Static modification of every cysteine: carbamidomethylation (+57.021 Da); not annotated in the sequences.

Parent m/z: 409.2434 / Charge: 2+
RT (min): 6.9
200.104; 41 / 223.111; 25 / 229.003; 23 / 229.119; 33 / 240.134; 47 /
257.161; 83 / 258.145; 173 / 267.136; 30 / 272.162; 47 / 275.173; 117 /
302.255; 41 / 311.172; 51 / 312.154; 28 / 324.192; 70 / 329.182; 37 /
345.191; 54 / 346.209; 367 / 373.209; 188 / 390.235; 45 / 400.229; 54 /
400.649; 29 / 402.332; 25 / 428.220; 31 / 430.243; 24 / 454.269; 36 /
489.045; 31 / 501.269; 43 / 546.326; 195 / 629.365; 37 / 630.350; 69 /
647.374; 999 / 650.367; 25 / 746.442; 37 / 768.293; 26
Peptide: AVTK[Lactyl]AQK, likely, 75%
Observed mass: 816.472 Da
Ion assignments: {"internal-AQ": 200.104, "y_2-H2O": 257.161, "y_2-NH3": 258.145, "b_3": 272.162, "y_2": 275.173, "y_5²⁺": 324.192, "y_3-NH3": 329.182, "y_3": 346.209, "internal-TK[Lactyl]A": 373.209, "b_4-H2O": 454.269, "internal-TK[Lactyl]AQ": 501.269, "y_4": 546.326, "y_5-H2O": 629.365, "y_5-NH3": 630.350, "y_5": 647.374, "y_6": 746.442}

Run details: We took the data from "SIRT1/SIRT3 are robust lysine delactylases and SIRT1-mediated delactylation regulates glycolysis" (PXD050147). Organism(s): Homo sapiens. The study asks whether the sirtuins SIRT1 and SIRT3 remove lysine lactylation (Kla) and which proteins they target. Proteins from wild-type, SIRT1 knockout and SIRT3 knockout HepG2 cells were digested, and lactylated or acetylated peptides were enriched with pan-specific antibodies and quantified. Sample details: strain: HepG2; material: cells; health: hepatoblastoma; genotype: wild type; extract: lysine lactylation peptide enrichment (pan anti-Kla). The enzyme used for digestion was trypsin. Spectra were recorded on Q Exactive HF using HCD fragmentation.